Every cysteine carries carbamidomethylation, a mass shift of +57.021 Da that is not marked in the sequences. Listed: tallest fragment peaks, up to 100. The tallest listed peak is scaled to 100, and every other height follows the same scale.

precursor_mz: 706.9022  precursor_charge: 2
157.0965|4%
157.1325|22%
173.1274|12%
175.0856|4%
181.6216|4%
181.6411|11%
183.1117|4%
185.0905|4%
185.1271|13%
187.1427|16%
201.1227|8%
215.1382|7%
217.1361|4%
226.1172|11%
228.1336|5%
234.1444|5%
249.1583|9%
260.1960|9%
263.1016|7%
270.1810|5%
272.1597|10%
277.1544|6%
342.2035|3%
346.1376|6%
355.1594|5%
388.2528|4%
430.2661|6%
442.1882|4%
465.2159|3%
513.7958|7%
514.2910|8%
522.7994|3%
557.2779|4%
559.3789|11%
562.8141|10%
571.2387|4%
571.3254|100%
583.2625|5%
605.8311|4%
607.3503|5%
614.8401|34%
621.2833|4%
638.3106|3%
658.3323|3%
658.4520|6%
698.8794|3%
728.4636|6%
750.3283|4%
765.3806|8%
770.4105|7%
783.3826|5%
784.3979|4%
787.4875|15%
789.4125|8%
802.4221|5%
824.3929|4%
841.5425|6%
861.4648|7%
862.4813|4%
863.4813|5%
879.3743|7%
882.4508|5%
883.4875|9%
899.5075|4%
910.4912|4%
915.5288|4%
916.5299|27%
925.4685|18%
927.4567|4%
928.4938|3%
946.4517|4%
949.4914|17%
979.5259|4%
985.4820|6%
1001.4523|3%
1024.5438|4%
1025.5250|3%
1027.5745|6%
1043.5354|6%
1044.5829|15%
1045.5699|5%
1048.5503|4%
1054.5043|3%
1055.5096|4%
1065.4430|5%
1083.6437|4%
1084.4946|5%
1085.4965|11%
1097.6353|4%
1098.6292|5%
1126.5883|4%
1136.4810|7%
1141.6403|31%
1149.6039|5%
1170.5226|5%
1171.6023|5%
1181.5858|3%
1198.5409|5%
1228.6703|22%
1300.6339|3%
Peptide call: AISPQEEVSLVIK
Confidence: 0.99
Chemical formula: C63H109N15O21 | Calculated monoisotopic mass: 1411.7922 Da | Error: -1.7 ppm | Explained intensity: 51% | Measured neutral mass: 1411.790 Da | Order taken from the database: A1-I2, S9-V11, I12-K13
Identified fragments:
y2 260.1960
y5 559.3789
y6 658.4520
y7 787.4875
y8 916.5299
y9 1044.5829
y9++ 522.7994
y10 1141.6403
y10++ 571.3254
y11 1228.6703
y11++ 614.8401
b2 185.1271
b3 272.1597
y8-NH3 899.5075
y9-NH3 1027.5745
y9-H2O++ 513.7958
y9-NH3++ 514.2910
y10-NH3++ 562.8141
y11-H2O++ 605.8311
a2 157.1325
internal SP-CO 157.0965
internal IS-CO 173.1274
internal IS-H2O 183.1117
internal SP 185.0905
internal IS 201.1227
internal PQ 226.1172
internal PQE 355.1594
internal SPQE 442.1882

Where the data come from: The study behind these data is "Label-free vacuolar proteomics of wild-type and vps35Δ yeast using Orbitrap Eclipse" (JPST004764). organism=Saccharomyces cerevisiae. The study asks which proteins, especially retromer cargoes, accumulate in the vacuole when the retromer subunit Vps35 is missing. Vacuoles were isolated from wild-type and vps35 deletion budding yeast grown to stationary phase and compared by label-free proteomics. Sample details: strain: BY4741; material: isolated vacuoles; genotype: vps35 deletion; time: stationary phase. The proteins had been digested by trypsin. The spectra come from Orbitrap Eclipse, and fragmentation was by HCD.